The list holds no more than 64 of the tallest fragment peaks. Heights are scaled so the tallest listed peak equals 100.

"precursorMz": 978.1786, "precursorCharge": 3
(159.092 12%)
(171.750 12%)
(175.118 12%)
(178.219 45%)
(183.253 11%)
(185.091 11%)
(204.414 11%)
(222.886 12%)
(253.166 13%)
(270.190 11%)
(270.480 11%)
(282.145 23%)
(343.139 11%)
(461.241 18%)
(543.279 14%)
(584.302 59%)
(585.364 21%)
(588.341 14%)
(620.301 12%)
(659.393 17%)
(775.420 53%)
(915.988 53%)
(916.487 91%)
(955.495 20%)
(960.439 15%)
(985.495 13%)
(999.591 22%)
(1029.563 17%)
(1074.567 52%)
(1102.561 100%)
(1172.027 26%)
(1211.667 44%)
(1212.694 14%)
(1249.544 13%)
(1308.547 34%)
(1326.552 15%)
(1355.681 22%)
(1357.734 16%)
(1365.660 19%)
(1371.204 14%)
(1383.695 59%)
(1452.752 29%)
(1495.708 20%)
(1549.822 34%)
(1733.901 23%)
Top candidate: LRPQSAQSSFPPSPGPSPDVQLATLAQR (strong)
Modified residues: none
Calculated mass: 2931.5203 Da
Error: -2.1 ppm
Explained intensity: 61%
Cleavages seen: 11 of 27
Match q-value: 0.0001
From protein: Lipid droplet-regulating VLDL assembly factor AUP1 (AUP1, Q9Y679)
Taxon: Homo sapiens
Observed mass: 2931.514 Da
Residues the ladder does not order: L1-R2, P3-S9, P12-S13, G15-S17, P18-D19, V20-L22, T24-Q27
Fragment annotation: 1102.561 b10, 916.487 y18^2 13C, 1383.695 b13, 915.988 y18^2, 775.420 y15^2, 1074.567 a10, 1211.667 y11, 1549.822 y15, 1452.752 y14, 282.145 int(PPS), 1733.901 y17, 999.591 y9, 955.495 b9, 659.393 y6, 1371.204 b27-NH3^2, 588.341 y5, 543.279 b10-NH3^2, 253.166 b2-NH3, 175.118 y1, 185.091 int(PS), 270.190 b2

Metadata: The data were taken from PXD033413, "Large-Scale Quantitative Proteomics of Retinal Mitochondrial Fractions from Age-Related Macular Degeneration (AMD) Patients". The sample was prepared from Homo sapiens. The sample: material: retinal pigment epithelium, organelle-enriched fraction; clinical group: early AMD (Minnesota Grading System stage 2). Digestion was done with trypsin. Mass spectrometer: Orbitrap Fusion Lumos.